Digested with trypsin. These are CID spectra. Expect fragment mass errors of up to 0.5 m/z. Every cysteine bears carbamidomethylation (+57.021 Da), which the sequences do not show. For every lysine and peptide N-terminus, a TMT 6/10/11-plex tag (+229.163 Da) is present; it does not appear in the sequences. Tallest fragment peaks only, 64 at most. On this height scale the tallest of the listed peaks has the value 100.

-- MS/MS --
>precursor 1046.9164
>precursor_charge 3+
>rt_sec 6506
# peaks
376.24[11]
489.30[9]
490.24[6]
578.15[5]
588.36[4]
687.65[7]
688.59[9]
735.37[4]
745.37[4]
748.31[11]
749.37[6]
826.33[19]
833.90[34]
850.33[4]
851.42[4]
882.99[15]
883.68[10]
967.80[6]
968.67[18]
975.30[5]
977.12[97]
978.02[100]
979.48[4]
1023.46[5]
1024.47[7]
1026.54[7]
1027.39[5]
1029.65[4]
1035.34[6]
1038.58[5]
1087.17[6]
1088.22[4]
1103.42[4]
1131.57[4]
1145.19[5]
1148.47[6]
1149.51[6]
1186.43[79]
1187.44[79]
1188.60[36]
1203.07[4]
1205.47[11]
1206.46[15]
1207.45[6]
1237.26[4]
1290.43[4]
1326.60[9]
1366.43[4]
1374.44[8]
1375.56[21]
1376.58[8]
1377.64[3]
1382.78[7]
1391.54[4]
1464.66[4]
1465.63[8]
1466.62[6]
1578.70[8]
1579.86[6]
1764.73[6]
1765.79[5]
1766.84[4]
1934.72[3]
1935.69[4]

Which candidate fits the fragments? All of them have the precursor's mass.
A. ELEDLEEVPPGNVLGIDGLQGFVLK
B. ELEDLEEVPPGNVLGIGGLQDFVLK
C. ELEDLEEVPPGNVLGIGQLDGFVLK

It's B: ELEDLEEVPPGNVLGIGGLQDFVLK. The number of matched b and y ions is 13 for A, 16 for B and 14 for C.

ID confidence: near certain, 99%
Labelled peaks: 376.24 is y1+, 489.30 is y2+, 588.36 is y3+, 688.59 is y11++, 735.37 is y4+, 826.33 is b13++, 850.33 is y5+, 851.42 is y14++, 977.12 is y17++, 1024.47 is b18++, 1026.54 is y18++, 1131.57 is y8-NH3+, 1145.19 is b20++, 1148.47 is y8+, 1186.43 is b8+, 1205.47 is y9+, 1375.56 is y11+, 1376.58 is y11+ 13C